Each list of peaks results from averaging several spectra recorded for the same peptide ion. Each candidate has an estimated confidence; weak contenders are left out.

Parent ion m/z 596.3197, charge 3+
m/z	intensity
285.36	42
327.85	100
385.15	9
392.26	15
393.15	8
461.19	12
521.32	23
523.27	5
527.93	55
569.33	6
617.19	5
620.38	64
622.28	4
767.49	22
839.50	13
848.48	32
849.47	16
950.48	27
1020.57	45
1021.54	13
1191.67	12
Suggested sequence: RFHGVGLATDIVESSAK (0.90)
Molecular formula: C78H127N23O25
Explained intensity: 76%
Cleavages seen: 7 of 16
Species: Escherichia coli
Labelled peaks: [(327.85, "b6²⁺"), (392.26, "y4"), (461.19, "b9-H2O²⁺"), (521.32, "y5"), (527.93, "b10²⁺"), (569.33, "a5"), (620.38, "y6"), (767.49, "b7"), (848.48, "y8"), (849.47, "y8 iso1"), (1020.57, "y10"), (1021.54, "y10 iso1")]

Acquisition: The analysed material came from Escherichia coli. The fragmentation method was HCD. Fragment tolerance: 0.5 m/z.